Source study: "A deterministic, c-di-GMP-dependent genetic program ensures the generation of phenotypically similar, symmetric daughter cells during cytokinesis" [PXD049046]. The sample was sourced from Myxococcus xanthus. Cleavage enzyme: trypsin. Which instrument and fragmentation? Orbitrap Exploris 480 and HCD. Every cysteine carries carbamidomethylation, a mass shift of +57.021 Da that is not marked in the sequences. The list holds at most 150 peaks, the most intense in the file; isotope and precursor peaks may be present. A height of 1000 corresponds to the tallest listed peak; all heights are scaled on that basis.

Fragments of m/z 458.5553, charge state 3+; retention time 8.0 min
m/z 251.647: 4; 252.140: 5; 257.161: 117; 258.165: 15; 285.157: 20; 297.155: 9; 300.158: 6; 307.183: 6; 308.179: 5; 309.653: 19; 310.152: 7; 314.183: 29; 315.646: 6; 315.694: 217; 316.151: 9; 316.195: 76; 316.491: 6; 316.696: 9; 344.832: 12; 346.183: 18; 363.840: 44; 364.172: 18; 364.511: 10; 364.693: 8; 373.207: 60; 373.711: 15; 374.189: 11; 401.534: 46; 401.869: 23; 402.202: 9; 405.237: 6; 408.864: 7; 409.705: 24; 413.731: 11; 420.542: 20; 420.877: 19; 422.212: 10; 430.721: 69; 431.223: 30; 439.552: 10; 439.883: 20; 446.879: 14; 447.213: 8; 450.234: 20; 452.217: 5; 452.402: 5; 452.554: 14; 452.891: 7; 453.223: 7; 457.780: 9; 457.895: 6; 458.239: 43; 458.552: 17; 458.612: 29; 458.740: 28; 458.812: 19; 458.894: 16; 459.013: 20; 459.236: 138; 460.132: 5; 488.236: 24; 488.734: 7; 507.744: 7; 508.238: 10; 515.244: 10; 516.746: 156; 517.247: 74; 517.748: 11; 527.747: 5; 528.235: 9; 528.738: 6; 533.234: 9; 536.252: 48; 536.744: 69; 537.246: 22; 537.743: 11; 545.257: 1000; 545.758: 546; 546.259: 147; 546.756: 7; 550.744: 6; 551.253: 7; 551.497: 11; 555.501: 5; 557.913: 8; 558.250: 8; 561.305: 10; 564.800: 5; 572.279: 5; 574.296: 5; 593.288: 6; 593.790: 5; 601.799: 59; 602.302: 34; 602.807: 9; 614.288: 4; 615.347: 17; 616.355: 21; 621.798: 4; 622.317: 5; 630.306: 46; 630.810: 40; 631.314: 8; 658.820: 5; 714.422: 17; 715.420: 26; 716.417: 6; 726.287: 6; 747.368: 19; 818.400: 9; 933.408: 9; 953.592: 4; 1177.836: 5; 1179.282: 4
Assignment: GGGLGGDDDKRGGGR 99%
Modified residues: none
Molecular formula: C52H88N22O22
Precursor error: -0.2 ppm
Bond coverage: 11 of 14
From protein: Small ribosomal subunit protein bS18 (rpsR, Q1D290)
Labelled peaks: 346.183 = y4, 251.647 = y5 2+ +R, 315.694 = y6 2+ +K, 373.207 = y7 2+ +D, 430.721 = y8 2+ +D, 488.236 = y9 2+ +D, 516.746 = y10 2+ +G, 545.257 = y11 2+ +G, 601.799 = y12 2+ +L, 401.534 = y12 3+, 630.306 = y13 2+ +G, 420.542 = y13 3+, 658.820 = y14 2+ +G, 439.552 = y14 3+, 285.157 = b4, 307.183 = y6-NH3 2+, 364.693 = y7-NH3 2+, 422.212 = y8-NH3 2+, 507.744 = y10-H2O 2+, 508.238 = y10-NH3 2+, 536.252 = y11-H2O 2+, 536.744 = y11-NH3 2+, 593.288 = y12-NH3 2+, 621.798 = y13-NH3 2+, 257.161 = a4, 452.554 = precursor-H2O 3+, 258.165 = a4 13C, 316.195 = y6 2+ 13C, 316.696 = y6 2+ 13C2, 373.711 = y7 2+ 13C, 401.869 = y12 3+ 13C, 402.202 = y12 3+ 13C2, 420.877 = y13 3+ 13C, 431.223 = y8 2+ 13C, 452.891 = precursor-H2O 3+ 13C, 453.223 = precursor-H2O 3+ 13C2, 488.734 = y9 2+ 13C, 517.247 = y10 2+ 13C, 517.748 = y10 2+ 13C2, 537.246 = y11-NH3 2+ 13C, 537.743 = y11-NH3 2+ 13C2, 545.758 = y11 2+ 13C, 546.259 = y11 2+ 13C2, 546.756 = y11 2+ 13C3, 593.790 = y12-NH3 2+ 13C, 602.302 = y12 2+ 13C, 602.807 = y12 2+ 13C2, 630.810 = y13 2+ 13C, 631.314 = y13 2+ 13C2